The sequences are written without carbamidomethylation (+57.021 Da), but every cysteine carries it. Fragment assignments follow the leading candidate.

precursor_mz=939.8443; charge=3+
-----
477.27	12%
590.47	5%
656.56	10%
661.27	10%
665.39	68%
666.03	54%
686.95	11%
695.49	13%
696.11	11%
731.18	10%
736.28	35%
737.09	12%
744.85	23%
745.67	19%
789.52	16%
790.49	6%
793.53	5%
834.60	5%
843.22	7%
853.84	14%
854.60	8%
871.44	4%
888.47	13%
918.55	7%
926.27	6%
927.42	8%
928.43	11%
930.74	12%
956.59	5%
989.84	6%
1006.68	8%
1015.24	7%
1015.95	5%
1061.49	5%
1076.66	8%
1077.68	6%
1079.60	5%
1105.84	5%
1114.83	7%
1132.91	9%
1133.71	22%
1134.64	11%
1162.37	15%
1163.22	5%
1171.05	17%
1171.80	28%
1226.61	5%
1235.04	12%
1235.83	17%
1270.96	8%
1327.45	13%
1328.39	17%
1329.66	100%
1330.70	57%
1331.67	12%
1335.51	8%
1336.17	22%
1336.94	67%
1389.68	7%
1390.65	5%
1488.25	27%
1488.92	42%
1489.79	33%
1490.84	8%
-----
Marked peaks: 477.27 is y4, 590.47 is y5, 656.56 is y13-H2O(2+), 661.27 is y6, 665.39 is y13(2+), 695.49 is b13(2+), 744.85 is b14(2+), 789.52 is y7, 790.49 is y7 13C, 793.53 is b15(2+), 843.22 is b16(2+), 888.47 is y8, 956.59 is b19-H2O(2+), 1015.24 is b20(2+), 1076.66 is y10, 1077.68 is y10 13C, 1105.84 is b22-H2O(2+), 1133.71 is y11, 1134.64 is y11 13C, 1162.37 is b23-H2O(2+), 1171.05 is b23(2+), 1235.04 is b24(2+), 1270.96 is b25(2+), 1327.45 is b26-H2O(2+), 1329.66 is y13, 1330.70 is y13 13C, 1336.17 is b26(2+), 1389.68 is b13, 1390.65 is b13 13C, 1488.92 is b14, 1489.79 is b14 13C
Best hit: VLNGLKETYNSLGVPVGSTVQAIQAMK
Estimated probability: 99%
Competing matches: none
Formula: C124H209N33O39S
Calculated mass: 2816.5106 Da
Error: +0.2 ppm
Bond coverage: 13 of 26
Measured neutral mass: 2816.511 Da

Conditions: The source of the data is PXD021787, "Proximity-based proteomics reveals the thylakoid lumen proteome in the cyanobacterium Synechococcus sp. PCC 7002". The study covers Synechococcus sp. and Picosynechococcus sp. PCC 7002. In vivo biotin-phenol/H2O2 labelling, bead-beating lysis in RIPA buffer, streptavidin bead enrichment, on-bead trypsin digestion, STAGE-tip desalting; nanoLC on BEH C18 with a 160 min gradient, Q Exactive HF-X top-12 DDA; MaxQuant LFQ. Recorded for this sample: strain: PCC 7002; material: cells; medium: A+ medium, 37 °C, continuous light; treatment: biotin-phenol 2.5 mM 30 min then H2O2 10 mM 1 min (APEX2 labelling); extract: streptavidin enrichment of biotinylated proteins, on-bead trypsin digest. Protease used: trypsin. The instrument used was Q Exactive HF-X. Fragment tolerance: 0.5 m/z.